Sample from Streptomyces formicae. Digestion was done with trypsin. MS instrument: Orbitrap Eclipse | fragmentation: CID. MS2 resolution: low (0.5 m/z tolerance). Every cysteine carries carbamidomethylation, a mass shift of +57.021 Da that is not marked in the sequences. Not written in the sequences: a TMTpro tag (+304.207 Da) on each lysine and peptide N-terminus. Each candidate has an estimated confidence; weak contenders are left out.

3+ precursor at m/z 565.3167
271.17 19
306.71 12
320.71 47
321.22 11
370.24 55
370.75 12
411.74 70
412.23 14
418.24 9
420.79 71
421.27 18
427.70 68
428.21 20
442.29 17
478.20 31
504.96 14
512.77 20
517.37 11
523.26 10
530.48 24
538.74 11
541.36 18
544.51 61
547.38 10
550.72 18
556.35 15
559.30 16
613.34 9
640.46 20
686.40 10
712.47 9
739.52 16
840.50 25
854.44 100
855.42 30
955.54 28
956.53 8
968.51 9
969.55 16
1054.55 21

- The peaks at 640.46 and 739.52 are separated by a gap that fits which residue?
  Gap 99.06: valine (V), residue mass 99.07.

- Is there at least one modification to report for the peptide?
  No modifications to list.

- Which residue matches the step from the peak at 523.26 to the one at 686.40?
  For a gap of 163.14, the match is tyrosine (Y), with residue mass 163.06.

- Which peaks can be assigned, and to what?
  y4: 523.26
y5: 686.40
y7: 854.44
y7(2+): 427.70
y8: 955.54
y8(2+): 478.20
y9: 1054.55
b1: 442.29
b2: 541.36
b2(2+): 271.17
b3: 640.46
b3(2+): 320.71
b4: 739.52
b4(2+): 370.24
b5: 840.50
b5(2+): 420.79
b7(2+): 504.96
precursor-18(3+): 559.30
y7+i: 855.42
y8+i: 956.53

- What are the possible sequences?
  #1 HVVVTPAYYNAR (high)

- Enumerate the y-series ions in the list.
  y4, y5, y7, y8 and y9.

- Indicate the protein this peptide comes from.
  chitinase (KY5_0974, A0A291Q306), residues 103 to 114.

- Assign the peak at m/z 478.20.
  The peak at m/z 478.20 belongs to y8(2+), i.e. the last 8 residues (TPAYYNAR), charge 2+.